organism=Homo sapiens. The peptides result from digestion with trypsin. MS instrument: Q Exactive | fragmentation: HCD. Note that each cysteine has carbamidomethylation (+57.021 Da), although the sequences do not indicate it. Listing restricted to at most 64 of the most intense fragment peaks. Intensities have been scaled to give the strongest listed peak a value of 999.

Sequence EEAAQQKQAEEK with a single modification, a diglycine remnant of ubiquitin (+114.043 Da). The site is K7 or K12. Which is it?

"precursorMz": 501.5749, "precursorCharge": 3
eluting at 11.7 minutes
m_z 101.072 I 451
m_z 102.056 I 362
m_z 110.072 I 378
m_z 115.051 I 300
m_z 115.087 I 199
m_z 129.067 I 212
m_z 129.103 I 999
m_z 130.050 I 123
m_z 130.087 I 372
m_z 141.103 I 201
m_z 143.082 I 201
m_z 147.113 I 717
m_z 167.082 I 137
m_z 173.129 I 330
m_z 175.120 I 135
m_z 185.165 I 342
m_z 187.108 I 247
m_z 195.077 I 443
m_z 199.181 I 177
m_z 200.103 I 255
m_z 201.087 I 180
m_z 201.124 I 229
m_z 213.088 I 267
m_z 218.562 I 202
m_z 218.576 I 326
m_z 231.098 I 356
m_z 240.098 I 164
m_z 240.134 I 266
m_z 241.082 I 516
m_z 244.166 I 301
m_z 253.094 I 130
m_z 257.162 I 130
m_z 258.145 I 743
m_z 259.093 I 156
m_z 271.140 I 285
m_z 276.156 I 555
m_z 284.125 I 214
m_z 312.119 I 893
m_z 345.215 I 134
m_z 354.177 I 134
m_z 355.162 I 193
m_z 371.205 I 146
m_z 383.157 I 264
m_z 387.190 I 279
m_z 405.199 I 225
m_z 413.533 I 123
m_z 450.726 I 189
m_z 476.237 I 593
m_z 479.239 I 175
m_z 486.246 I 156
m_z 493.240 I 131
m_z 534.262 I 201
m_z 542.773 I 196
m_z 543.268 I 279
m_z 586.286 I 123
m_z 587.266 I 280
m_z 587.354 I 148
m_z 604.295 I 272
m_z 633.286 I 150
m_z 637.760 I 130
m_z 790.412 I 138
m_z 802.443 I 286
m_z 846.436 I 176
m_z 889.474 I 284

On the basis of y1 at 147.113, y2 at 276.156 and y4 at 476.237, the site that fits is K7, not K12. The peptide is EEAAQQK(gg)QAEEK; the site is K7.

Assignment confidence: 99%
Marked peaks: 101.07 = imm(Q), 102.06 = a1, 115.09 = int. AA-CO, 129.10 = y1-H2O, 130.09 = y1-NH3, 143.08 = int. AA, 147.11 = y1, 200.10 = int. AQ, 201.09 = int. EA, 231.10 = a2, 241.08 = b2-H2O, 258.15 = y2-H2O, 259.09 = b2, 271.14 = int. AAQ, 276.16 = y2, 312.12 = b3-H2O, 371.21 = int. QK(gg), 383.16 = b4-H2O, 387.19 = y3-H2O, 405.20 = y3, 476.24 = y4, 479.24 = y7-NH3++, 542.77 = y8-H2O++, 543.27 = y8-NH3++, 586.29 = y5-H2O, 587.27 = y5-NH3, 604.30 = y5, 846.44 = y6